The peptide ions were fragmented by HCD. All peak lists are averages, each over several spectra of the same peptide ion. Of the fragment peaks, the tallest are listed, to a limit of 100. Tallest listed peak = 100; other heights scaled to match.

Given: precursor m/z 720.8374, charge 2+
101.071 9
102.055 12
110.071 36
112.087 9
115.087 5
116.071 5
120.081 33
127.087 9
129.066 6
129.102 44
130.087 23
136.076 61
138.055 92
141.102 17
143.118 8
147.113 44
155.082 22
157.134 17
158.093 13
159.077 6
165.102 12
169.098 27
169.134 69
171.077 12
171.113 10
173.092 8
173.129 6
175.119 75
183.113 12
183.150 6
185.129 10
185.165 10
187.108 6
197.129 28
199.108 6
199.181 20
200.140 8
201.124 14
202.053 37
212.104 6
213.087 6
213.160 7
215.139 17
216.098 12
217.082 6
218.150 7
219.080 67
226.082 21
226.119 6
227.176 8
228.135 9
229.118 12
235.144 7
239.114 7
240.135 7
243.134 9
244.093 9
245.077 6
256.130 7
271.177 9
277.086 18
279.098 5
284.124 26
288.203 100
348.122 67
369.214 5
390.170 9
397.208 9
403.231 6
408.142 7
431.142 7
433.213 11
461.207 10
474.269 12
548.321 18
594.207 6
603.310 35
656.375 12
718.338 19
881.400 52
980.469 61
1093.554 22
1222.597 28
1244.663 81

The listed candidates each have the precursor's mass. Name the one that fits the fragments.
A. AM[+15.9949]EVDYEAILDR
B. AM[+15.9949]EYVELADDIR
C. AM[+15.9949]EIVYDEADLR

C = AM[+15.9949]EIVYDEADLR. Tally of matched b and y ions: 6 for A, 7 for B and 13 for C.

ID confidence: very strong, 99%
Matched peaks: y_1 (175.12), y_2 (288.20), y_3 (403.23), y_4 (474.27), y_5 (603.31), y_6 (718.34), y_7 (881.40), y_8 (980.47), y_9 (1093.55), y_10 (1222.60), b_2 (219.08), b_3 (348.12), b_4 (461.21), y_1-17 (158.09), y_2-17 (271.18), b_2-64 (155.08), b_3-64 (284.12), b_4-64 (397.21), a_4 (433.21), internal M[+15.9949]EI (390.17), internal YDE (408.14), internal DEAD (431.14), immonium E (102.06), immonium R-17 (112.09), immonium Y (136.08)